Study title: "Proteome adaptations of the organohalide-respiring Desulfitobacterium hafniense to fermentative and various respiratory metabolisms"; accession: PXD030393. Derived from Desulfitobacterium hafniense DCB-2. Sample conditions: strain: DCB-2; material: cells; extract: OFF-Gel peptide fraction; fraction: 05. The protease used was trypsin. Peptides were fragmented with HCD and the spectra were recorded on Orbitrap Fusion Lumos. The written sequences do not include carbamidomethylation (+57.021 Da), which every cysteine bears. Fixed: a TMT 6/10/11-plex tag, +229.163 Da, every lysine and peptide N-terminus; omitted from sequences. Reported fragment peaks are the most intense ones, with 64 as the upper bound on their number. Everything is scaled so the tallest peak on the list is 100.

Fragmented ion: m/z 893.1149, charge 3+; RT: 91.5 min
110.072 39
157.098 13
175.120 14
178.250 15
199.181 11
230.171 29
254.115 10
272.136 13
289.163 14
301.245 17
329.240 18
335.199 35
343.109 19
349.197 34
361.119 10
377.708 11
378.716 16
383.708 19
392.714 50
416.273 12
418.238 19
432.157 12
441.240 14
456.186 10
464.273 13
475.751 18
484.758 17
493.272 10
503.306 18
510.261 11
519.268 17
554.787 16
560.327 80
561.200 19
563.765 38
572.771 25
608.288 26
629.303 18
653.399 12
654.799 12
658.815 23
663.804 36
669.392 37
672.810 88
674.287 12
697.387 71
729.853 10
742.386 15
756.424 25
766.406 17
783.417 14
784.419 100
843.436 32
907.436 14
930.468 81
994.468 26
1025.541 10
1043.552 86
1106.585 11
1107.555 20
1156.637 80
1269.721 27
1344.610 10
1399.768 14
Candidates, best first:
* VSSGHSP(ox)SCAEILLSTIQEM(ox)NR | toss-up, 60%
* none of these | toss-up, 40%
Observed mass: 2676.323 Da
Assigned peaks:
m/z 784.419: b6
m/z 672.810: b11(2+)
m/z 1043.552: y9-CH4SO
m/z 930.468: y8-CH4SO
m/z 1156.637: y10-CH4SO
m/z 560.327: b4
m/z 697.387: b5
m/z 392.714: b6(2+)
m/z 110.072: imm H
m/z 563.765: b9-H2O(2+)
m/z 669.392: a5
m/z 663.804: b11-H2O(2+)
m/z 349.197: b5(2+)
m/z 843.436: y7-CH4SO
m/z 230.171: cleaved tag
m/z 1269.721: y11-CH4SO
m/z 608.288: b10(2+)
m/z 994.468: y8
m/z 756.424: a6
m/z 572.771: b9(2+)
m/z 1107.555: y9
m/z 383.708: b6-H2O(2+)
m/z 343.109: int(P(ox)SC-H2O)
m/z 561.200: int(P(ox)SCAE)
m/z 329.240: b1
m/z 629.303: y5-CH4SO
m/z 503.306: b3
m/z 301.245: a1
m/z 766.406: b6-H2O
m/z 742.386: y6-CH4SO
m/z 289.163: y2
m/z 175.120: y1
m/z 907.436: y7
m/z 272.136: y2-NH3
m/z 674.287: int(P(ox)SCAEI)
m/z 432.157: int(P(ox)SCA)
m/z 416.273: b2
m/z 1344.610: b11
m/z 361.119: int(P(ox)SC)